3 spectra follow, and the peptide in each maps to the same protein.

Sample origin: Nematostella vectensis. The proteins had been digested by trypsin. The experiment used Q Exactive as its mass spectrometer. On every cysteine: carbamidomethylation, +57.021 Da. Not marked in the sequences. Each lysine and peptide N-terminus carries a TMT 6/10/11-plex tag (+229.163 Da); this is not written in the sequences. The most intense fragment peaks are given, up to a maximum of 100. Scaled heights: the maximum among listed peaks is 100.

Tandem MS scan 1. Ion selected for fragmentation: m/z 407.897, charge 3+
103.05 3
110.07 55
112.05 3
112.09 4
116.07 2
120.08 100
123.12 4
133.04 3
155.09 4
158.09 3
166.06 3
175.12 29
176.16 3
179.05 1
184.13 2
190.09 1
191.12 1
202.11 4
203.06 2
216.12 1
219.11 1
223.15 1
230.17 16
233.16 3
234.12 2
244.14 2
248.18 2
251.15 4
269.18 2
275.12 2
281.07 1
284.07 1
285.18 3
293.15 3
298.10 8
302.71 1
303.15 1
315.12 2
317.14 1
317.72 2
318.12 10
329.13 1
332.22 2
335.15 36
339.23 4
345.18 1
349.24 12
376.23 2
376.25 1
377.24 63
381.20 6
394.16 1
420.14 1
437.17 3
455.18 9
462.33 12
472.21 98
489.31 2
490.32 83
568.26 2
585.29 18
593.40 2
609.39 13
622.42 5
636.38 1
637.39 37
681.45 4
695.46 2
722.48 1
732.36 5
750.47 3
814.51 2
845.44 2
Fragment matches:
m/z 175.12: y1
m/z 335.15: y2
m/z 472.21: y3
m/z 585.29: y4
m/z 293.15: y4++
m/z 732.36: y5
m/z 845.44: y6
m/z 377.24: b1
m/z 490.32: b2
m/z 637.39: b3
m/z 750.47: b4
m/z 158.09: y1-NH3
m/z 317.14: y2-H2O
m/z 318.12: y2-NH3
m/z 455.18: y3-NH3
m/z 568.26: y4-NH3
m/z 349.24: a1
m/z 462.33: a2
m/z 609.39: a3
m/z 722.48: a4
m/z 223.15: int(IH-CO)
m/z 251.15: int(IH)
m/z 298.10: int(HC)
m/z 110.07: H immonium
m/z 112.09: R-NH3 immonium
m/z 120.08: F immonium
m/z 133.04: C(cam) immonium
m/z 230.17: intact tag
Proposed sequence: FLFIHCR - secure

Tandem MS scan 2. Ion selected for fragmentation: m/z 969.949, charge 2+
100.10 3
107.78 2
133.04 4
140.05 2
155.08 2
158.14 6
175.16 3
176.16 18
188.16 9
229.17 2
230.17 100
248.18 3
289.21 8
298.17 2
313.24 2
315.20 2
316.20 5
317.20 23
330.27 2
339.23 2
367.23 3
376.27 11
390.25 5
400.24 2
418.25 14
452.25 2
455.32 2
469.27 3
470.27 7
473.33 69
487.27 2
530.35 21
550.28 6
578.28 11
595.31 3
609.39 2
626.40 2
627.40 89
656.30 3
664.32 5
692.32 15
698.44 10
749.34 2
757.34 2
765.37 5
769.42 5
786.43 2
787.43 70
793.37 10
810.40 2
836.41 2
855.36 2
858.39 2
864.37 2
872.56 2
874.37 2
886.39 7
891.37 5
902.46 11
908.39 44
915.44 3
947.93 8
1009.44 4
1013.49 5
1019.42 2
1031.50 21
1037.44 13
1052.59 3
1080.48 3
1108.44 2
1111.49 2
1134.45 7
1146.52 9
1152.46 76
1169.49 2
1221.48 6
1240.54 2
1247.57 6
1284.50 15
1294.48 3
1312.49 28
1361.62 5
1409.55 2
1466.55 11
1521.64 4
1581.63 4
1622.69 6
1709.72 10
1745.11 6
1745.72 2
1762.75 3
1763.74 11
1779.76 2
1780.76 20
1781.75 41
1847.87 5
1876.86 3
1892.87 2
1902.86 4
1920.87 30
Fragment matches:
m/z 376.27: y1
m/z 473.33: y2
m/z 530.35: y3
m/z 627.40: y4
m/z 787.43: y5
m/z 902.46: y6
m/z 1031.50: y7
m/z 1146.52: y8
m/z 1247.57: y9
m/z 1361.62: y10
m/z 1521.64: y11
m/z 1622.69: y12
m/z 317.20: b1
m/z 418.25: b2
m/z 578.28: b3
m/z 692.32: b4
m/z 793.37: b5
m/z 908.39: b6
m/z 1037.44: b7
m/z 1152.46: b8
m/z 1312.49: b9
m/z 1409.55: b10
m/z 1466.55: b11
m/z 455.32: y2-H2O
m/z 609.39: y4-H2O
m/z 1013.49: y7-H2O
m/z 400.24: b2-H2O
m/z 891.37: b6-NH3
m/z 1019.42: b7-H2O
m/z 1134.45: b8-H2O
m/z 1294.48: b9-H2O
m/z 289.21: a1
m/z 390.25: a2
m/z 550.28: a3
m/z 664.32: a4
m/z 765.37: a5
m/z 1009.44: a7
m/z 1284.50: a9
m/z 155.08: int(PG)
m/z 133.04: C(cam) immonium
m/z 230.17: intact tag
Proposed sequence: STCNTDEDCPGPK - secure

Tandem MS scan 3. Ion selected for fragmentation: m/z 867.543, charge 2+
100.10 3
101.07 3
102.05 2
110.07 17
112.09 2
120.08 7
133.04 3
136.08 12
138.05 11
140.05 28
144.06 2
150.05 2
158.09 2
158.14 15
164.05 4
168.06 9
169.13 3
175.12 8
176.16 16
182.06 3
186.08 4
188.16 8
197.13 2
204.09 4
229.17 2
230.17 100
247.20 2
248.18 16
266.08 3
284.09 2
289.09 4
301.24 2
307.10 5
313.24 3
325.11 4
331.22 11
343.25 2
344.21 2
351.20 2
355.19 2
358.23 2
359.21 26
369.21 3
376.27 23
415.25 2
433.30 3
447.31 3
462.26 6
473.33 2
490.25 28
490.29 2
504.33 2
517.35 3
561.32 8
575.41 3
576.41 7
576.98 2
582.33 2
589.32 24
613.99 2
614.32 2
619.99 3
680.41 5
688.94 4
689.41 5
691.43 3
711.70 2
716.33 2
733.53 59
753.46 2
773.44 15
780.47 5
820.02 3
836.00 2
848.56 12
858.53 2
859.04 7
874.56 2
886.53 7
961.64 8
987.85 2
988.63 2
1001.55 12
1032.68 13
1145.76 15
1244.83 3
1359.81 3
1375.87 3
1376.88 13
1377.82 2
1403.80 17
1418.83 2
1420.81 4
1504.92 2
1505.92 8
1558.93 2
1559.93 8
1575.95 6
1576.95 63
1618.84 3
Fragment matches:
m/z 376.27: y1
m/z 733.53: y2
m/z 848.56: y3
m/z 961.64: y4
m/z 1032.68: y5
m/z 1145.76: y6
m/z 1244.83: y7
m/z 1375.87: y8
m/z 359.21: b1
m/z 490.25: b2
m/z 589.32: b3
m/z 773.44: b5
m/z 886.53: b6
m/z 1001.55: b7
m/z 331.22: a1
m/z 462.26: a2
m/z 561.32: a3
m/z 858.53: parent-H2O++
m/z 102.05: E immonium
m/z 230.17: intact tag
Proposed sequence: EMVLAIDKK - secure

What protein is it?
Uncharacterized protein (NEMVEDRAFT_v1g197457, A7RI46).

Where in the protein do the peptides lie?
STCNTDEDCPGPK (87-99), EMVLAIDKK (475-483), FLFIHCR (692-698).

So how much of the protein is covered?
In residues: 29 of 811, or 4%.